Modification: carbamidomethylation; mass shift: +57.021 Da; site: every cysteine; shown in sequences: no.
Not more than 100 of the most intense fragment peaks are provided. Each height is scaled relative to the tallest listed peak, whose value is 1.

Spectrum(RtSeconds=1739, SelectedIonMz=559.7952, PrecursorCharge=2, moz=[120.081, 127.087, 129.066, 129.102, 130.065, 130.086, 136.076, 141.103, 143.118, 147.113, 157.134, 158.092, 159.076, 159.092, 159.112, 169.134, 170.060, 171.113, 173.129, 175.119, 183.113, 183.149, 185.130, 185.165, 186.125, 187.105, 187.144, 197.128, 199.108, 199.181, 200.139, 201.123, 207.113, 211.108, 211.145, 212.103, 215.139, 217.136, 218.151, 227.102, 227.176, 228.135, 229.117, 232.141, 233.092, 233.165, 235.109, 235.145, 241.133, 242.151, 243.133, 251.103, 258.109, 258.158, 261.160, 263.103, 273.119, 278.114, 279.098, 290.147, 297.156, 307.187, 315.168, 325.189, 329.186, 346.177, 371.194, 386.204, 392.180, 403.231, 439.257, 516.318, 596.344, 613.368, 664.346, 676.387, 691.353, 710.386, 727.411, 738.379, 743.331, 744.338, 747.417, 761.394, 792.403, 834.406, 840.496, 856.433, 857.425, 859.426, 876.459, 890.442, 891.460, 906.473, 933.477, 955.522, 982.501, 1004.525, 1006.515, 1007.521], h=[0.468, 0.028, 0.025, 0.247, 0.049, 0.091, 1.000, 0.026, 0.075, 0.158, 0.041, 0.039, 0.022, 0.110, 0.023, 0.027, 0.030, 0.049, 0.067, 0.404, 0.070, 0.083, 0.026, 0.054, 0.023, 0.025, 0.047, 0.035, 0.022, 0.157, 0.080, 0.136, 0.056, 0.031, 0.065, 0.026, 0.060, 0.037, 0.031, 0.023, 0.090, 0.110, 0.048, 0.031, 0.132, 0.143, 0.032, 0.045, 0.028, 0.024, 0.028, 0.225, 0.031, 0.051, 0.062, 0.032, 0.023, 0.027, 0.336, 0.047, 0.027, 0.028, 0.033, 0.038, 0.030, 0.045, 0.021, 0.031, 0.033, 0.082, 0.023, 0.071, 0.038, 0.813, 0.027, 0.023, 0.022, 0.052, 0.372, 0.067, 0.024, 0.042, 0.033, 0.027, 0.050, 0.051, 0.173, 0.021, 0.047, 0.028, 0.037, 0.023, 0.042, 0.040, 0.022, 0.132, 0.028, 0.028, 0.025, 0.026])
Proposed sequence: YDINPIIDR (prob. 99%)
Calculated monoisotopic mass: 1117.5768 Da | Matched intensity: 57% | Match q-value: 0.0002 | Order not shown by the fragments: none
Explained peaks:
ion	m/z
Imm-Y	136.076
y1-NH3	158.092
y1	175.119
internal PI-CO	183.149
internal II-CO	199.181
internal IN-CO	200.139
internal DI-CO	201.123
internal PI	211.145
internal NP	212.103
internal II	227.176
internal IN	228.135
internal DI	229.117
a2	251.103
y2-NH3	273.119
b2	279.098
y2	290.147
y5++	307.187
internal INP	325.189
y3-NH3	386.204
b3	392.180
y3	403.231
internal PIID	439.257
y4	516.318
y5-NH3	596.344
y5	613.368
y6-NH3	710.386
y6	727.411
y7	840.496
y8	955.522

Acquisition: The enzyme used for digestion was trypsin. Acquired on Q Exactive HF with HCD.